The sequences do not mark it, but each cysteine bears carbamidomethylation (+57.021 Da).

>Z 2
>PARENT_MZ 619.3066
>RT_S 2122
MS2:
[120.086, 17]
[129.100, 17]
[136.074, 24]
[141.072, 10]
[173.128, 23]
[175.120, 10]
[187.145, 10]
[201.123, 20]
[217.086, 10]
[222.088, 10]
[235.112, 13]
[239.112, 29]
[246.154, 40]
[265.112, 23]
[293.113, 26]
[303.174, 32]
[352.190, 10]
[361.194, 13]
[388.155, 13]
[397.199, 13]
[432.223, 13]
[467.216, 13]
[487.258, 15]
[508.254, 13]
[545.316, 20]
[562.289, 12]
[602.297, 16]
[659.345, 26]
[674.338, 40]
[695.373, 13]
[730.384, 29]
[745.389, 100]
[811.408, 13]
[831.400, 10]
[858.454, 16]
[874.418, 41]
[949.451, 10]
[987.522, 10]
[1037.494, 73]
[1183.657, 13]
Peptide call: SLYEAELADAR (0.99)
Modified residues: none; Formula: C53H84N14O20; Monoisotopic mass: 1236.5986 Da; Precursor error: +0.0 ppm; Share of listed intensity explained: 48%; Bonds covered: 7 of 10; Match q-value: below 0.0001; Neutral mass: 1236.599 Da
Peak annotations:
immonium Y	136.074
a2	173.128
y1	175.120
b2	201.123
y2	246.154
YE internal	293.113
y4	432.223
y6	674.338
y7	745.389
y8	874.418
y9	1037.494

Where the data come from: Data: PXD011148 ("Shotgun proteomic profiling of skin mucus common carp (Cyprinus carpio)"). The sample analysed here came from Cyprinus carpio. Conditions of this sample: material: skin mucus; treatment: non-exposed control; group: non-exposed control. The digestion used trypsin. Acquisition was done on TripleTOF 5600.